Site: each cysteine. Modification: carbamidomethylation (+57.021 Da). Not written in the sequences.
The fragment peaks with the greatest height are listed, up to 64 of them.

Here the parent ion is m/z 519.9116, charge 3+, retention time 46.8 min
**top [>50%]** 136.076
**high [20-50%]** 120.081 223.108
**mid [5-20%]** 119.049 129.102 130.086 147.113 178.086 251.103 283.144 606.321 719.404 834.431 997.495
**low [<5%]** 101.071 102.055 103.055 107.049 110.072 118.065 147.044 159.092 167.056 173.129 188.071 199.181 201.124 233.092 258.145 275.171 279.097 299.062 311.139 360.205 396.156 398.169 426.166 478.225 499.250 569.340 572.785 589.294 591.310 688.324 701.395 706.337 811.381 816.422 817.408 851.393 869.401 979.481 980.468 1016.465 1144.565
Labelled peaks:
* 147.113 = y(1) +K
* 606.321 = y(5)
* 719.404 = y(6) +L
* 360.205 = y(6)^2
* 834.431 = y(7) +D
* 997.495 = y(8) +Y
* 499.250 = y(8)^2
* 1144.565 = y(9) +F
* 572.785 = y(9)^2
* 251.103 = b(2) +YS
* 129.102 = y(1)-18
* 130.086 = y(1)-17
* 258.145 = y(2)-18
* 589.294 = y(5)-17
* 701.395 = y(6)-18
* 816.422 = y(7)-18
* 817.408 = y(7)-17
* 979.481 = y(8)-18
* 980.468 = y(8)-17
* 233.092 = b(2)-18
* 396.156 = b(3)-18
* 223.108 = a(2)
* 173.129 = int. LS-28
* 201.124 = int. LS
* 279.097 = int. YD
* 283.144 = int. YF-28
* 311.139 = int. YF
* 398.169 = int. SYF
* 426.166 = int. FYD
* 102.055 = immonium E
* 120.081 = immonium F
* 136.076 = immonium Y
Assignment: YSYFYDLSRSEK
Chance of being right: 0.99
Elemental formula: C72H100N16O23
Monoisotopic mass: 1556.7147 Da
Source protein: Neuroblastoma amplified sequence (Nbas, E9Q411)
Residues: 1972-1983
Taxon: Mus musculus
Order not fixed by the main ion series: Y1-S2, S8-E11

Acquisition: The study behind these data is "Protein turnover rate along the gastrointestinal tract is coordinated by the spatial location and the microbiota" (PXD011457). The sample derives from Mus musculus. Digestion enzyme: trypsin. Fragmentation used: HCD.